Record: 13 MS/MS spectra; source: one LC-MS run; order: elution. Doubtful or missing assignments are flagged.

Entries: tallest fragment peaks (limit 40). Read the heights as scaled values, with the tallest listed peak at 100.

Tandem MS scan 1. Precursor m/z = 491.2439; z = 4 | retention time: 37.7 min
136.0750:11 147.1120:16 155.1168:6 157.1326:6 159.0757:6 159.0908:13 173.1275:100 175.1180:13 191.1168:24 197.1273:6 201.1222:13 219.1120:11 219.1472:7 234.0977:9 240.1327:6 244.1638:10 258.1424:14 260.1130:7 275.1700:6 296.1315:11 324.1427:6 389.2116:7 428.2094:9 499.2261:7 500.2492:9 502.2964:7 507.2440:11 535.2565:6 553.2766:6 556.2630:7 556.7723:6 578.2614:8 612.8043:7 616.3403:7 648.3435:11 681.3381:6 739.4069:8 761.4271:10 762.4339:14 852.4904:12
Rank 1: [Carbamidomethyl]-TVGTHWFSEMINLNQK (uncertain); or TVGTH[Carbamidomethyl]WFSEMINLNQK (outside chance)
These differ only in where the modification sits.
Peak assignments for the first candidate:
mz,ion
147.1120,y1
159.0757,b1
159.0908,W immonium
240.1327,b2-H2O
258.1424,b2
275.1700,y2
296.1315,int. GTH
389.2116,y3
502.2964,y4
535.2565,b5-H2O
553.2766,b5
616.3403,y5

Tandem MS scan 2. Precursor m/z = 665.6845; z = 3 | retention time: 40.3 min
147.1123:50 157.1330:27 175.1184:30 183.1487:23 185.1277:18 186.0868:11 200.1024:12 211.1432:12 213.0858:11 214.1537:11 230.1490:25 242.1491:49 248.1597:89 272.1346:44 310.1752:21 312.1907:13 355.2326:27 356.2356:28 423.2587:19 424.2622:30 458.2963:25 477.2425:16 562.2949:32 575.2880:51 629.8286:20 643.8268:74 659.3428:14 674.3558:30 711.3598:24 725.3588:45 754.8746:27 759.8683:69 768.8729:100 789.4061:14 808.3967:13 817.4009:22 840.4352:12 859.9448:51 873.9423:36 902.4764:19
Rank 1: RDGRPIEELGYYSPITK with an M+1 precursor (secure)
Order taken from the database: R1-D2, G3-E8, L9-G10
Peak assignments:
mz,ion
147.1123,y1
183.1487,int. PI-CO
211.1432,int. PI
230.1490,y2-H2O
248.1597,y2
272.1346,b2
312.1907,int. PIT
424.2622,int. GRPI
458.2963,y4
477.2425,b8^2
562.2949,b10^2
643.8268,b11^2
659.3428,parent-H2O^3
725.3588,b12^2
759.8683,b13-H2O^2
768.8729,b13^2
808.3967,b14-H2O^2
817.4009,b14^2
873.9423,b15^2

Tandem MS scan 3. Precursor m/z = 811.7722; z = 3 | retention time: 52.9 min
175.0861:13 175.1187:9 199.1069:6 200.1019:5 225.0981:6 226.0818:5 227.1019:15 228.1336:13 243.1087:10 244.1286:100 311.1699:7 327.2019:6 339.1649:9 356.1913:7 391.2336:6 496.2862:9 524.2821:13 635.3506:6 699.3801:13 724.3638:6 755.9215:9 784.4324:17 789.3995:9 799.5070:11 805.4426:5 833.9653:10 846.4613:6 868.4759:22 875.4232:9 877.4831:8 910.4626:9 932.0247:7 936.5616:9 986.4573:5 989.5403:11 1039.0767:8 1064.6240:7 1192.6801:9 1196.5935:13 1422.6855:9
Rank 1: QNLVDTAEQLKQQHGLLLVER with an M+1 precursor (probable)
Order taken from the database: Q1-N2, T6-K11, G15-E20
Peak assignments:
mz,ion
175.1187,y1
225.0981,b2-H2O
226.0818,b2-NH3
243.1087,b2
327.2019,int. NLV
339.1649,b3-NH3
356.1913,b3
724.3638,b7-H2O
799.5070,y7
805.4426,parent-H2O^3
932.0247,y16^2
936.5616,y8
989.5403,y17^2
1039.0767,y18^2
1064.6240,y9
1192.6801,y10

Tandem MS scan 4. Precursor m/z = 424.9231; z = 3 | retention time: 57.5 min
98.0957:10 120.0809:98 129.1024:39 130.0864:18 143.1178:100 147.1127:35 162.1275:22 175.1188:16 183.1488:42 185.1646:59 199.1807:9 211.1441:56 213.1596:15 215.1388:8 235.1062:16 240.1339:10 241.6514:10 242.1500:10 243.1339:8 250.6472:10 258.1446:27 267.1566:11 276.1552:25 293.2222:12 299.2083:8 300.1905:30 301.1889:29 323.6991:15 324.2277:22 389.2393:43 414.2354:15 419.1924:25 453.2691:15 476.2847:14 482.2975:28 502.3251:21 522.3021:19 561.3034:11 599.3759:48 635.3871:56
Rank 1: [Carbamidomethyl]-LKDFLPLLEK (uncertain); or LK[Carbamidomethyl]DFLPLLEK (outside chance)
These differ only in where the modification sits.
Peak assignments for the first candidate:
mz,ion
120.0809,F immonium
129.1024,y1-H2O
130.0864,y1-NH3
143.1178,a1
147.1127,y1
183.1488,int. LP-CO
211.1441,int. LP
215.1388,int. LE-CO
243.1339,int. LE
258.1446,y2-H2O
276.1552,y2
299.2083,b2
300.1905,y5^2
324.2277,int. LPL
389.2393,y3
414.2354,b3
453.2691,int. PLLE
502.3251,y4
561.3034,b4
599.3759,y5

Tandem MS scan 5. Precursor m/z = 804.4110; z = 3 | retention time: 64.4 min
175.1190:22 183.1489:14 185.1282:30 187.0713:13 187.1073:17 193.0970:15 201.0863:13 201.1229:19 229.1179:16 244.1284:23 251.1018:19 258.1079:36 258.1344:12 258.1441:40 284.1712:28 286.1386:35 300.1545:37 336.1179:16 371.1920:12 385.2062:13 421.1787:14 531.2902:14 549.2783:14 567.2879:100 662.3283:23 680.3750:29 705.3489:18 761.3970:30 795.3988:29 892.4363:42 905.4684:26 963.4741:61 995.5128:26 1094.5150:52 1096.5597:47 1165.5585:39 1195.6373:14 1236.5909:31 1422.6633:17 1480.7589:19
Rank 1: AIDYGAEIVNGLVTSIDIPADHK (probable)
Order taken from the database: A1-I2, Y4-L12, S15-I16, P19-D21, H22-K23
Peak assignments:
mz,ion
185.1282,b2
258.1079,int. GAE
284.1712,y2
300.1545,b3
336.1179,int. DYG
371.1920,int. GAEI
549.2783,y5-H2O
567.2879,y5
680.3750,y6
795.3988,y7
995.5128,y9
1096.5597,y10
1195.6373,y11

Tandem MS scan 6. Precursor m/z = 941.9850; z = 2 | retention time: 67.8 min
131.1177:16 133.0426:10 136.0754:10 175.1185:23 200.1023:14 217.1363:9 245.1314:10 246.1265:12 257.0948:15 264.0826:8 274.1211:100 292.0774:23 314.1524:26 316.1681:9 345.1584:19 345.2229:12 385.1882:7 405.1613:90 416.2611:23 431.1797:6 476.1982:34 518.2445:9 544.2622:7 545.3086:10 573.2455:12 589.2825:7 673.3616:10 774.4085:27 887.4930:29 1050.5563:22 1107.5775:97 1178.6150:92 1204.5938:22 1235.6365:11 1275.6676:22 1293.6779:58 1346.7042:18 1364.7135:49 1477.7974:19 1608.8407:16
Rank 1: IC[Carbamidomethyl]M[Oxidation]LAVAGYLTQEAGIR with an M+1 precursor (secure)
Order taken from the database: I1-C2, M3-V6, G15-I16
Peak assignments:
mz,ion
133.0426,C(cam) immonium
136.0754,Y immonium
175.1185,y1
246.1265,a2
274.1211,b2
345.2229,y3
416.2611,y4
545.3086,y5
673.3616,y6
774.4085,y7
887.4930,y8
1050.5563,y9
1107.5775,y10
1178.6150,y11
1608.8407,y15

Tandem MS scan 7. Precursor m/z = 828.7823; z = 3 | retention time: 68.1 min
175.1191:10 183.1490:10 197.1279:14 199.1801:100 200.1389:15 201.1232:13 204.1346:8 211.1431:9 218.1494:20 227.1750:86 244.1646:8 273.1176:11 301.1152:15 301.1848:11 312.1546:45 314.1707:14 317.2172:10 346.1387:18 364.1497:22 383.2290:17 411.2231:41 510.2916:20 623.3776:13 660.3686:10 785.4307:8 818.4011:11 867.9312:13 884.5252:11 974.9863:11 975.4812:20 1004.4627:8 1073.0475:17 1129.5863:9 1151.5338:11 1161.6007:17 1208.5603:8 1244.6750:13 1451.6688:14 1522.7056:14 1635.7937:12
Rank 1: LILPVDVVLAD[Carbamidomethyl]KFDNDANSAVAK (uncertain); or LILPVDVVLADK[Carbamidomethyl]FDNDANSAVAK (outside chance)
These differ only in where the modification sits.
Peak assignments for the first candidate:
mz,ion
183.1490,int. LP-CO
197.1279,int. PV
199.1801,a2
200.1389,y2-H2O
201.1232,y2-NH3
211.1431,int. LP
218.1494,y2
227.1750,b2
273.1176,int. ANS
301.1152,int. NDA
312.1546,int. PVD
314.1707,int. VDV
317.2172,y3
411.2231,int. PVDV
510.2916,int. PVDVV
623.3776,int. PVDVVL
660.3686,y7
818.4011,y15^2
867.9312,y16^2
974.9863,y18^2
975.4812,y18^2+i
1004.4627,y10
1073.0475,y20^2
1129.5863,y21^2
1151.5338,y11
1451.6688,y13
1522.7056,y14
1635.7937,y15

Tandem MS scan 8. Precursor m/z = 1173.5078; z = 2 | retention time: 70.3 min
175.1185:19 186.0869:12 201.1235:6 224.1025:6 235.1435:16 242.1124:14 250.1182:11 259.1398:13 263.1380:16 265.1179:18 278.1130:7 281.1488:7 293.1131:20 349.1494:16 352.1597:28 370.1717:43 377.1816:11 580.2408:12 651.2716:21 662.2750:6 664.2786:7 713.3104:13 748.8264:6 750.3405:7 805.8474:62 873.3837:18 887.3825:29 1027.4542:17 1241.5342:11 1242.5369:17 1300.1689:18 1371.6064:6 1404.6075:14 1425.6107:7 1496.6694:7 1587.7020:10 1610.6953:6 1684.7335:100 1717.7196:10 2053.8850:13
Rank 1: unknown

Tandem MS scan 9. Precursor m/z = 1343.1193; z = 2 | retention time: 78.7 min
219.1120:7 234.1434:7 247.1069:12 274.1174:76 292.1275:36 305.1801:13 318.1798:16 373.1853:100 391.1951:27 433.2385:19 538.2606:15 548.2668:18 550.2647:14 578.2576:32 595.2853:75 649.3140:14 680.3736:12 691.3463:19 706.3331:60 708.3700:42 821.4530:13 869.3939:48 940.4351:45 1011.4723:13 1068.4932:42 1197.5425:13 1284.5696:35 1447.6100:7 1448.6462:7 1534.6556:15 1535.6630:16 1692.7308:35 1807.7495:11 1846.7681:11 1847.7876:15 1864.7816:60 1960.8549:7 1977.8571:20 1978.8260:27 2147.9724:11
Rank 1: [Carbamidomethyl]-FSVFGLIGDGTSYSEGAAYGTDQASK (favoured)
Peak assignments:
mz,ion
234.1434,y2
274.1174,b2-H2O
292.1275,b2
305.1801,y3
318.1798,int. FGL
373.1853,b3-H2O
391.1951,b3
433.2385,y4
538.2606,b4
548.2668,y5
595.2853,b5
649.3140,y6
680.3736,a6
706.3331,y7
708.3700,b6
821.4530,b7
869.3939,y8
940.4351,y9
1011.4723,y10
1068.4932,y11
1197.5425,y12
1284.5696,y13
1447.6100,y14
1534.6556,y15
1535.6630,y15+i
1692.7308,y17
1807.7495,y18
1846.7681,y19-H2O
1864.7816,y19
1960.8549,y20-NH3
1977.8571,y20
2147.9724,y22

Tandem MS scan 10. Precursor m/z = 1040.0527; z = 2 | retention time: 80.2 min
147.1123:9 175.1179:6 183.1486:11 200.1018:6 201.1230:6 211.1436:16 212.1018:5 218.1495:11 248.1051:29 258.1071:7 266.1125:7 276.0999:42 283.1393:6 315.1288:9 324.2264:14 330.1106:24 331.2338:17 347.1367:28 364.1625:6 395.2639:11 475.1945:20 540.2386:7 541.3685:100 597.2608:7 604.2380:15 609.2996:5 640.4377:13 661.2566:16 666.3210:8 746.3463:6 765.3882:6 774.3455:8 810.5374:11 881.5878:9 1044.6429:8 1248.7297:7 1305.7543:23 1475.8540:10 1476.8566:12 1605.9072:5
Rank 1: [Carbamidomethyl]-M[Oxidation]AAQEGIGGFYAGLVPILAK (favoured)
Peak assignments:
mz,ion
147.1123,y1
183.1486,int. PI-CO
200.1018,int. AQ
201.1230,y2-NH3
211.1436,int. PI
212.1018,b2-CH4SO
218.1495,y2
248.1051,a2
258.1071,int. QE
276.0999,b2
283.1393,b3-CH4SO
315.1288,int. QEG
324.2264,int. PIL
331.2338,y3
347.1367,b3
395.2639,int. PILA
475.1945,b4
540.2386,b5-CH4SO
541.3685,y5
597.2608,b6-CH4SO
604.2380,b5
640.4377,y6
661.2566,b6
746.3463,a7
774.3455,b7
810.5374,y8
881.5878,y9
1044.6429,y10
1248.7297,y12
1305.7543,y13
1475.8540,y15
1476.8566,y15+i

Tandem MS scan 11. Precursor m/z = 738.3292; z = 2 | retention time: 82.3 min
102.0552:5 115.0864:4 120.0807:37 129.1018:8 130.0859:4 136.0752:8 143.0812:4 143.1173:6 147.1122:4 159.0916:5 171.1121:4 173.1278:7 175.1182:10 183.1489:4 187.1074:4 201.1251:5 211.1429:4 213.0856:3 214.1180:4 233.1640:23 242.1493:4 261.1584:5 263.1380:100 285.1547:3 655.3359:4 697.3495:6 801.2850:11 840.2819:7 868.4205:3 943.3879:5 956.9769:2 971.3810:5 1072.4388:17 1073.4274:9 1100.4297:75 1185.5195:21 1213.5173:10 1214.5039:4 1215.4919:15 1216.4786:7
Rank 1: FINC[Carbamidomethyl]EDGLEIPF with a sodium ion in place of a proton (+21.982 Da) (unlocalised) (uncertain)
Peak assignments:
mz,ion
102.0552,E immonium
120.0807,F immonium
143.1173,int. GL-CO
171.1121,int. GL
183.1489,int. IP-CO
211.1429,int. IP
233.1640,a2
261.1584,b2
263.1380,y2
801.2850,b6
943.3879,a8
971.3810,b8
1072.4388,a9
1100.4297,b9
1185.5195,a10
1213.5173,b10
1215.4919,y10

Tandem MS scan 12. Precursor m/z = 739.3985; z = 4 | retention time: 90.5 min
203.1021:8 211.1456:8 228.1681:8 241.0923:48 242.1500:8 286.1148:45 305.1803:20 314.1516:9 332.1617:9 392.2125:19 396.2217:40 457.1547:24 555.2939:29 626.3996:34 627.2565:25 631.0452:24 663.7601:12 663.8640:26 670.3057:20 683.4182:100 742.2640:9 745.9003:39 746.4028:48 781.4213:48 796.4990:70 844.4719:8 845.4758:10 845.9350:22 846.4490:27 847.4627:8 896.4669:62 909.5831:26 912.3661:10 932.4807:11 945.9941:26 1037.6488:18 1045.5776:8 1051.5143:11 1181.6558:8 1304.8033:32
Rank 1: ISM[Oxidation]LAVVGYLVTEAGIRLPGNIDYSGTK with an M+1 precursor (probable)
Order taken from the database: I1-L10, G15-L18, P19-I22, D23-Y24, G26-K28
Peak assignments:
mz,ion
242.1500,int. AGI
305.1803,y3
332.1617,int. M[Oxidation]LA
392.2125,y4
670.3057,y6
745.9003,y14^2
746.4028,y14^2+i
781.4213,y15^2
845.9350,y16^2
896.4669,y17^2
932.4807,b9-H2O
945.9941,y18^2
1045.5776,b10-H2O
1051.5143,y10

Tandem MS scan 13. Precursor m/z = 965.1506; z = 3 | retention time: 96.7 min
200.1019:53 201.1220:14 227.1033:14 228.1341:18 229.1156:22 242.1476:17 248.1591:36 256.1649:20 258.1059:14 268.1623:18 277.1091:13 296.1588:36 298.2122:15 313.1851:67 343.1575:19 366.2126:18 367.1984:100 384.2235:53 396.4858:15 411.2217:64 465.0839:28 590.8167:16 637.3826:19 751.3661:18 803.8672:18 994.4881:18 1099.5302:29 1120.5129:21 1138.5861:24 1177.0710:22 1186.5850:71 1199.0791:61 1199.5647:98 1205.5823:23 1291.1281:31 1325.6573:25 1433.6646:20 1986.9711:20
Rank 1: QALAIAEEVSSTFLSGESDAVELLYTK plus a sodium ion in place of a proton (+21.982 Da), site not determined (uncertain)
Peak assignments:
mz,ion
200.1019,b2
201.1220,int. LS
229.1156,int. EV
248.1591,y2
256.1649,int. ALA
296.1588,b3-NH3
298.2122,int. LAI
313.1851,b3
366.2126,b4-H2O
367.1984,b4-NH3
384.2235,b4
411.2217,y3
637.3826,y5
1138.5861,y10
1199.0791,y22^2
1291.1281,y24^2
1433.6646,y13

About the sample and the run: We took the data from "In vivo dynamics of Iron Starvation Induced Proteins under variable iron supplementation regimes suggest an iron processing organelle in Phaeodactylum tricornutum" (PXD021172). The sample material stems from Phaeodactylum tricornutum. Conditions of this sample: material: cells. Digestion protease: trypsin. The instrument in this experiment was Q Exactive Plus.